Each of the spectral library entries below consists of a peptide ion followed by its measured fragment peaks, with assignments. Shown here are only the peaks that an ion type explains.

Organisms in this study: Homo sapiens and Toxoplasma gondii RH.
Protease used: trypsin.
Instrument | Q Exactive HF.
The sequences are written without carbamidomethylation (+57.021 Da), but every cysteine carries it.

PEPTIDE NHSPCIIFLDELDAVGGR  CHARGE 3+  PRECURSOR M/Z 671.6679
• 120.081,1143 = F immonium
• 175.119,511 = y(1)
• 252.111,365 = b(2)
• 289.162,544 = y(3)
• 339.141,566 = b(3)
• 459.269,3110 = y(5)
• 574.294,3894 = y(6)
• 596.228,1798 = b(5)
• 681.316,742 = a(6)
• 687.383,2722 = y(7)
• 691.305,471 = b(6)-H2O
• 709.310,5093 = b(6)
• 798.412,795 = y(8)-H2O
• 804.384,1361 = b(7)-H2O
• 816.418,3230 = y(8)
• 822.396,5483 = b(7)
• 931.453,10000 = y(9)
• 969.468,4128 = b(8)
• 1044.531,4331 = y(10)
• 1191.600,5762 = y(11)
Est. probability: 0.99

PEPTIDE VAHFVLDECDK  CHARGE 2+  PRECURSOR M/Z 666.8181
• 110.072,631 = H immonium
• 129.103,650 = y(1)-H2O
• 308.172,1751 = b(3)
• 356.171,490 = AHF internal
• 422.171,1321 = y(3)
• 455.242,918 = b(4)
• 533.202,578 = y(4)-H2O
• 551.211,1636 = y(4)
• 554.307,632 = b(5)
• 581.767,2105 = y(9)²⁺
• 779.323,4188 = y(6)
• 878.392,7258 = y(7)
• 1025.461,10000 = y(8)
Est. probability: 0.99

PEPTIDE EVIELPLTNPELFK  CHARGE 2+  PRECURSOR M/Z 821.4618
• 120.081,286 = F immonium
• 201.124,392 = a(2)
• 229.119,579 = b(2)
• 243.134,480 = IE internal
• 324.193,393 = b(3)-H2O
• 340.187,158 = ELP internal
• 342.203,468 = b(3)
• 356.216,155 = IEL internal
• 407.264,218 = y(3)
• 426.233,307 = PLTN internal
• 471.247,620 = b(4)
• 633.362,2124 = y(5)
• 652.333,285 = PLTNPE internal
• 730.371,224 = y(6)-NH3
• 747.398,773 = y(6)
• 848.463,845 = y(7)
• 1058.591,10000 = y(9)
• 1171.671,1112 = y(10)
Est. probability: 0.99